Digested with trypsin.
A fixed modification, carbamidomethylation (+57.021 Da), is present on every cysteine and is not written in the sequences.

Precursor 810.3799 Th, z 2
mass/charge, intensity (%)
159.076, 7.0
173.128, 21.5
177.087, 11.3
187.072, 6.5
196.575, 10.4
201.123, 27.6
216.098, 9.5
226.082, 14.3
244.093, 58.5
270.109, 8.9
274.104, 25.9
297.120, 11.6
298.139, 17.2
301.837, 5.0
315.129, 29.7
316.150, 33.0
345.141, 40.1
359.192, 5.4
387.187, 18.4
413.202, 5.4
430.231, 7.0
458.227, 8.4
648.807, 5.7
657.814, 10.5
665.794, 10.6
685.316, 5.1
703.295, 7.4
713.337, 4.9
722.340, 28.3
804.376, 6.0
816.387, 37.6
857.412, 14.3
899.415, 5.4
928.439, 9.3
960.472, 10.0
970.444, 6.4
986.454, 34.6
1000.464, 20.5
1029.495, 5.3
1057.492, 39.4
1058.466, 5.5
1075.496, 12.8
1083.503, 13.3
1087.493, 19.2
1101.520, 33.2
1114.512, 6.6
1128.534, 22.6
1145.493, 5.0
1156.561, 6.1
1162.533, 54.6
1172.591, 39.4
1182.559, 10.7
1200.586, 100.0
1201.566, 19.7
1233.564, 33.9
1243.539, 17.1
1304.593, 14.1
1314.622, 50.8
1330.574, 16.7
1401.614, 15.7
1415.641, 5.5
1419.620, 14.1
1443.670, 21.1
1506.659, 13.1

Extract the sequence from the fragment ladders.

Converting the precursor at m/z 810.3799 (2+) to neutral mass gives 1618.745 Da.

y ions in order from the C-terminus, measured from water plus a proton (19.018):
y2 177.087: +158.069 = maybe A + S, or G + T; order not shown
y 804.376: +627.289 = residues left unassigned
y 960.472: +156.096 = R
y 1075.496: +115.024 = D
y 1162.533: +87.037 = S
y 1233.564: +71.031 = A
y 1304.593: +71.029 = A
y 1419.620: +115.027 = D
y 1506.659: +87.039 = S
Mass difference, last y ion to MH+: 113.09 = L/I

Reading from the N-terminal end, the b series starts at a proton (1.007):
b2 201.123: +200.116 = maybe L/I + S, or T + V; order not shown
b3 316.150: +115.027 = D
b4 387.187: +71.037 = A
b5 458.227: +71.040 = A
b 816.387: +358.160 = residues left unassigned
b 1000.464: +184.077 = maybe P + S; order not shown
b 1101.520: +101.056 = T
b 1200.586: +99.066 = V
b 1314.622: +114.036 = N
b 1443.670: +129.048 = E
From the last b ion up to MH+ less water: 158.07 = maybe A + S, or G + T; order not shown

These singly charged ions give only part of the sequence: LSDAASDR(184.077 Da)TVNE(158.069 Da). L is written for L/I.

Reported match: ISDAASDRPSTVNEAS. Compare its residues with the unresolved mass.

PS weighs 184.085, for the gap of 184.077.
AS weighs 158.069, for the gap of 158.069.
Its calculated mass is 1618.743 Da, and the precursor gives 1618.745.

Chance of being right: 99%
Annotation: 177.087 y(2), 804.376 y(8), 960.472 y(9), 1075.496 y(10), 1162.533 y(11), 1233.564 y(12), 1304.593 y(13), 1419.620 y(14), 1506.659 y(15), 201.123 b(2), 316.150 b(3), 387.187 b(4), 458.227 b(5), 816.387 b(8), 1000.464 b(10), 1101.520 b(11), 1200.586 b(12), 1314.622 b(13), 657.814 b(13)^2, 1443.670 b(14), 722.340 b(14)^2, 159.076 y(2)-18, 1057.492 y(10)-18, 1058.466 y(10)-17, 1145.493 y(11)-17, 1401.614 y(14)-18, 298.139 b(3)-18, 1083.503 b(11)-18, 1182.559 b(12)-18, 648.807 b(13)-18^2, 713.337 b(14)-18^2, 173.128 a(2), 359.192 a(4), 430.231 a(5), 1172.591 a(12), 187.072 int(DA), 216.098 int(NE-28), 226.082 int(NE-18), 244.093 int(NE), 274.104 int(SDA), 297.120 int(NEA-18), 315.129 int(NEA), 345.141 int(SDAA)